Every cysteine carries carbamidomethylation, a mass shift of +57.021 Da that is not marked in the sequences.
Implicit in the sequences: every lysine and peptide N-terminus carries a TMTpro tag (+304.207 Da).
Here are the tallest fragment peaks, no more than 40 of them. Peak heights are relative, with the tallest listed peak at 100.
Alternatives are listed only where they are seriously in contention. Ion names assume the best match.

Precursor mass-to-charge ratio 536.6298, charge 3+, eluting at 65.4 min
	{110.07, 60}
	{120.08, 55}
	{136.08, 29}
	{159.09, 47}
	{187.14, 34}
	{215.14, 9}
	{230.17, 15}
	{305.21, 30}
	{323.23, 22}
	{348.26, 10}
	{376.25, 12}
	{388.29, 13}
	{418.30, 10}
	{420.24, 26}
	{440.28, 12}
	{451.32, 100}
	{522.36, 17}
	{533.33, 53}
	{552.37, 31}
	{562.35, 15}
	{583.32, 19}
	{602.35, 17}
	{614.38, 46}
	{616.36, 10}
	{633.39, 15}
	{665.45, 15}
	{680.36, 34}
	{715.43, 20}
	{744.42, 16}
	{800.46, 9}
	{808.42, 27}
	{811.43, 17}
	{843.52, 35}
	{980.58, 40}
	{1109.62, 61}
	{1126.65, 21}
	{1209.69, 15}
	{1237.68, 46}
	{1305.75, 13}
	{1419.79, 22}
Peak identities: y1 (451.32), y2 (614.38), y3 (800.46), b1 (420.24), b2 (533.33), b3 (680.36), b4 (808.42), b3-CH4SO (616.36), b4-CH4SO (744.42), Y immonium (136.08), W immonium (159.09), cleaved tag (305.21)
Best match: DLM(ox)QWYK
Probability: 99%
Mods: oxidation on M3
Elemental formula: C62[13C]14H116N12[15N]4O19S
Intensity explained: 39%
Cleavages seen: 6 of 6
Observed mass: 1606.868 Da
Order taken from the database: none

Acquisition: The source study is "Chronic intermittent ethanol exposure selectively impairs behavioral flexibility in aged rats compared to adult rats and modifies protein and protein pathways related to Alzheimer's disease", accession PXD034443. Organism: Rattus norvegicus. Experimental condition: material: hippocampus; time: aged (70 weeks old at start); tmt mix: ethanol gavage and water gavage rats; fraction: 8. enzyme=trypsin. MS instrument: Q Exactive HF.